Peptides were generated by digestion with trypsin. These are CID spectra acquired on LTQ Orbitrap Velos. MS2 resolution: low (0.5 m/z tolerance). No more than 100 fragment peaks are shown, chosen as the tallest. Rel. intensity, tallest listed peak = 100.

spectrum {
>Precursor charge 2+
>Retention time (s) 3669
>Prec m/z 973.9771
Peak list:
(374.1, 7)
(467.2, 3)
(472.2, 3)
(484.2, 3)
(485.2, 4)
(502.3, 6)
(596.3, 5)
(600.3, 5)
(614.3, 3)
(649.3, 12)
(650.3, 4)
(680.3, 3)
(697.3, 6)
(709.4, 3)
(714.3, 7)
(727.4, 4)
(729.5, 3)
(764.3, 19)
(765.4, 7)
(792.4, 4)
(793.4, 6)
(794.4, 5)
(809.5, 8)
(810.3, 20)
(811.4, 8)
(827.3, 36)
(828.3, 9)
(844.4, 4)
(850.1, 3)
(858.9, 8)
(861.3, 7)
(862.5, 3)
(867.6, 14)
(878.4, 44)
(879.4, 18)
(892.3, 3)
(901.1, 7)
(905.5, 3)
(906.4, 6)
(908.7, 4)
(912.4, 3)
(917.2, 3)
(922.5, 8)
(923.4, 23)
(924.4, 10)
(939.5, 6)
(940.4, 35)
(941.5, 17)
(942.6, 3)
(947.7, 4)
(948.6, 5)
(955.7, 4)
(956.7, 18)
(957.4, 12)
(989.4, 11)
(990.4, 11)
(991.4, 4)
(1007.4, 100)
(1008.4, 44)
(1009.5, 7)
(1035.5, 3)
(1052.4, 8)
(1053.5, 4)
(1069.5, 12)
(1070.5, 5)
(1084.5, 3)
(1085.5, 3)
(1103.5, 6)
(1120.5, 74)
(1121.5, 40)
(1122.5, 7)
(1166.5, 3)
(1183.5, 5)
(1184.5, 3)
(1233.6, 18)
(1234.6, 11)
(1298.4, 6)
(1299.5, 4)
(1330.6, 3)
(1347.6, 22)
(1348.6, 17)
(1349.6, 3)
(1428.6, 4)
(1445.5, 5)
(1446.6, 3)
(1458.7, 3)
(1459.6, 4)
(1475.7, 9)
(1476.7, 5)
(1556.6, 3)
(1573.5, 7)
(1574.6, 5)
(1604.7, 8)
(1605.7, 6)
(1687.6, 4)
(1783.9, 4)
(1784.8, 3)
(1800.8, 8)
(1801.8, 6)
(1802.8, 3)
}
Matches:
1. NVEEQNLIENDFQNLK (0.99)
Modified residues: none | Monoisotopic mass: 1945.9381 Da | Intensity explained: 82% | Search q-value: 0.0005 | Order not shown by the fragments: N1-V2
Peak labels: 374.1 y3, 472.2 b4, 484.2 y4-18, 485.2 y4-17, 502.3 y4, 600.3 b5, 649.3 y5, 650.3 y5 iso1, 697.3 b6-17, 714.3 b6, 764.3 y6, 765.4 y6 iso1, 809.5 b7-18, 810.3 b7-17, 811.4 b7-17 iso1, 827.3 b7, 828.3 b7 iso1, 861.3 y7-17, 862.5 y7-17 iso1, 867.6 y14^2, 878.4 y7, 879.4 y7 iso1, 912.4 a8, 922.5 b8-18, 923.4 b8-17, 924.4 b8-17 iso1, 940.4 b8, 941.5 b8 iso1, 989.4 y8-18, 990.4 y8-17, 991.4 y8-17 iso1, 1007.4 y8, 1008.4 y8 iso1, 1052.4 b9-17, 1053.5 b9-17 iso1, 1069.5 b9, 1070.5 b9 iso1, 1103.5 y9-17, 1120.5 y9, 1121.5 y9 iso1, 1166.5 b10-17, 1183.5 b10, 1184.5 b10 iso1, 1233.6 y10, 1234.6 y10 iso1, 1298.4 b11, 1299.5 b11 iso1, 1330.6 y11-17, 1347.6 y11, 1348.6 y11 iso1, 1428.6 b12-17, 1445.5 b12, 1446.6 b12 iso1, 1458.7 y12-17, 1475.7 y12, 1476.7 y12 iso1, 1556.6 b13-17, 1604.7 y13, 1605.7 y13 iso1, 1687.6 b14, 1783.9 b15-17, 1784.8 b15-17 iso1, 1800.8 b15, 1801.8 b15 iso1